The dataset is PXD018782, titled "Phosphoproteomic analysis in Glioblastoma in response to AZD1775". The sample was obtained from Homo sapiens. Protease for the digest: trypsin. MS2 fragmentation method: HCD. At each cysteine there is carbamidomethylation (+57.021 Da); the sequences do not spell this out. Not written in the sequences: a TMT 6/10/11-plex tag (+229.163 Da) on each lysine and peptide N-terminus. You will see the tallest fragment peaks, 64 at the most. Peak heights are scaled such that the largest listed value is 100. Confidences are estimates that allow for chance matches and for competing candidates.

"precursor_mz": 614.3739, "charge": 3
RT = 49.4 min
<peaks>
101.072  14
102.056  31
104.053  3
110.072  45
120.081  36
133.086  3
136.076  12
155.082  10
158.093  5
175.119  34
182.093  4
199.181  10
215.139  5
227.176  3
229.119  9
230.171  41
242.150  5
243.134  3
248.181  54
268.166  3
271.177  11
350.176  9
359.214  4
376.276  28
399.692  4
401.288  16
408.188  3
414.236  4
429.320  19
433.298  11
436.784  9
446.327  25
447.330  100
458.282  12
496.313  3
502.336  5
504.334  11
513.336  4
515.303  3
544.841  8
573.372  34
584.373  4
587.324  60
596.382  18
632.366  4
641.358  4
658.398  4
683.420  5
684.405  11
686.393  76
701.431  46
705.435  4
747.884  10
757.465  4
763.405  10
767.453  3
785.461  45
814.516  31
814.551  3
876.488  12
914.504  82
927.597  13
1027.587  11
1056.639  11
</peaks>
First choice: EVEVVEIIQATIIR
Confidence: high
Molecular formula: C80[13C]4H146N19[15N]O25; Calculated mass: 1840.0873 Da; Explained intensity: 57%; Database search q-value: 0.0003; Source protein: Major vault protein (MVP, Q14764); Residues: 156-169; Organism: Homo sapiens; Neutral mass: 1840.100 Da; Residues whose order the peaks leave open: none
Marked peaks: 914.504 b6 | 686.393 b4 | 587.324 b3 | 701.431 y6 | 785.461 b5 | 230.171 whole tag | 573.372 y5 | 175.119 y1 | 102.056 Imm-E | 814.516 y7 | 401.288 y3 | 101.072 Imm-Q | 927.597 y8 | 458.282 b2 | 271.177 y2-NH3 | 1027.587 b7 | 684.405 y6-NH3 | 1056.639 y9 | 199.181 int II-CO | 229.119 int VE | 242.150 int IQ | 215.139 int TI | 502.336 y4 | 683.420 y6-H2O | 158.093 y1-NH3 | 359.214 b1 | 414.236 int IQAT | 757.465 a5 | 658.398 a4 | 243.134 int EI | 767.453 b5-H2O | 227.176 int II